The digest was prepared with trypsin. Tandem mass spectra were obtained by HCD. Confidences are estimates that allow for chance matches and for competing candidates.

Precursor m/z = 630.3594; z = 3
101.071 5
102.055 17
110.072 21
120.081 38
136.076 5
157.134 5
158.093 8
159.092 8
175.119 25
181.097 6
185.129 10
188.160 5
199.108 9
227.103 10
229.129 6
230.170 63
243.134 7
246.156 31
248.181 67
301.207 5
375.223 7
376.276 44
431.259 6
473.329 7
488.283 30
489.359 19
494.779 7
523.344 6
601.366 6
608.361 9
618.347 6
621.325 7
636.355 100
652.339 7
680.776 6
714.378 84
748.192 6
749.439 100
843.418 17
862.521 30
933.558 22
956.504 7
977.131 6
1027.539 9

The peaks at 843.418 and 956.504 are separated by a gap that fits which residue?
The match is leucine or isoleucine (L/I): gap 113.086, residue mass 113.084.

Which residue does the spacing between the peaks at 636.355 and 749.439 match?
The gap comes to 113.084. The residue that fits is leucine or isoleucine (L/I), residue mass 113.084.

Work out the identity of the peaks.
175.119: y1+
246.156: y2+
488.283: y4+
714.378: y6+
843.418: y7+
956.504: y8+
1027.539: y9+
301.207: b1+
636.355: b4+
749.439: b5+
862.521: b6+
933.558: b7+
158.093: y1-NH3+
229.129: y2-NH3+
618.347: b4-H2O+
608.361: a4+
157.134: LA-CO internal
185.129: LA internal
199.108: EP-CO internal
227.103: EP internal
243.134: LE internal
102.055: immonium E
120.081: immonium F
230.170: tag ion

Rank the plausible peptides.
1) [TMT6plex]-ATSFLLALEPELEAR: near certain